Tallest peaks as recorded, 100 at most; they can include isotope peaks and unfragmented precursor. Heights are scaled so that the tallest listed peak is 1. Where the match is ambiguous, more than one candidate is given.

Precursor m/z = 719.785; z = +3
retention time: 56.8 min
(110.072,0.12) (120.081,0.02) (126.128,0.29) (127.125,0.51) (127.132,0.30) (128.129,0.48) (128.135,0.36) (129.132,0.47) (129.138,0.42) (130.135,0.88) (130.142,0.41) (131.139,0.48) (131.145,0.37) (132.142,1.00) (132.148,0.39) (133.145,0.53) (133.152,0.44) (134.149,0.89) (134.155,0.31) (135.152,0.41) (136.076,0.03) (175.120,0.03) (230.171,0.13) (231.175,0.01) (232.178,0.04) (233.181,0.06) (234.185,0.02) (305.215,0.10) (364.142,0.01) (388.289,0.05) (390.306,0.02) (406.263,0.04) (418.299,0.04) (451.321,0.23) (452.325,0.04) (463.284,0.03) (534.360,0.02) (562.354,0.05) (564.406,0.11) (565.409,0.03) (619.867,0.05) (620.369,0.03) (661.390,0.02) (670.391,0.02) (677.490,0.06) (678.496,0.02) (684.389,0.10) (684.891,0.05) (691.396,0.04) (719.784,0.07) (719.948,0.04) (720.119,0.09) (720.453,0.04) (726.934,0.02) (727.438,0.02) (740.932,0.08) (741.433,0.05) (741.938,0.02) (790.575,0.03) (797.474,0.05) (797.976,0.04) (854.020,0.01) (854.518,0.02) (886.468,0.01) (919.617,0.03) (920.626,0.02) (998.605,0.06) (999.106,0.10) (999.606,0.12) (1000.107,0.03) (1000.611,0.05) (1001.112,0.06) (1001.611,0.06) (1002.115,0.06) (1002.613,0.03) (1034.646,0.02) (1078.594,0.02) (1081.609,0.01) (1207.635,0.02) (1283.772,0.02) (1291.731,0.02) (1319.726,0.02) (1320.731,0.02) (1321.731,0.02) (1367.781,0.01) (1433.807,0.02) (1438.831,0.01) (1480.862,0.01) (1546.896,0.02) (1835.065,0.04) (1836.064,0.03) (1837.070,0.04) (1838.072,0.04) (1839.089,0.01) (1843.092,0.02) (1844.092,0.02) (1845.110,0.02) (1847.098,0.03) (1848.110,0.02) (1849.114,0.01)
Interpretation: (+304.21)-TGVEK(+304.21)DEIILK(+304.21) (confidence 99%)
Formula: C79[13C]21H172N16[15N]6O28 | Matched intensity: 86% | Bonds covered: 10 of 10 | From protein: Titin (Ttn, A2ASS6) | Residues: 13462-13472 | Species: Mus musculus | Measured neutral mass: 2156.333 Da
Assigned peaks:
* 451.321 = y1
* 564.406 = y2
* 677.490 = y3
* 790.575 = y4
* 919.617 = y5
* 1034.646 = y6
* 406.263 = b1
* 463.284 = b2
* 562.354 = b3
* 691.396 = b4
* 619.867 = b6^2
* 1367.781 = b7
* 684.389 = b7^2
* 1480.862 = b8
* 740.932 = b8^2
* 797.474 = b9^2
* 854.020 = b10^2
* 534.360 = a3
* 719.784 = p^3
* 305.215 = whole tag
* 126.128 = tag reporter
* 127.125 = tag reporter
* 127.132 = tag reporter
* 128.129 = tag reporter
* 128.135 = tag reporter
* 129.132 = tag reporter
* 129.138 = tag reporter
* 130.135 = tag reporter
* 130.142 = tag reporter
* 131.139 = tag reporter
* 131.145 = tag reporter
* 132.142 = tag reporter
* 132.148 = tag reporter
* 133.145 = tag reporter
* 133.152 = tag reporter
* 134.149 = tag reporter
* 134.155 = tag reporter
* 135.152 = tag reporter
* 452.325 = y1+i
* 565.409 = y2+i
* 620.369 = b6^2+i
* 678.496 = y3+i
* 684.891 = b7^2+i
* 720.119 = p^3+i
* 720.453 = p^3+2i
* 741.433 = b8^2+i
* 741.938 = b8^2+2i
* 797.976 = b9^2+i
* 854.518 = b10^2+i
* 920.626 = y5+i

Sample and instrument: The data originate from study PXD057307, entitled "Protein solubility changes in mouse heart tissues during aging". Organism of origin: Mus musculus. Sample details: material: heart tissue; fraction: 40. Proteins were digested with trypsin. MS/MS on Q Exactive HF, fragmentation by HCD.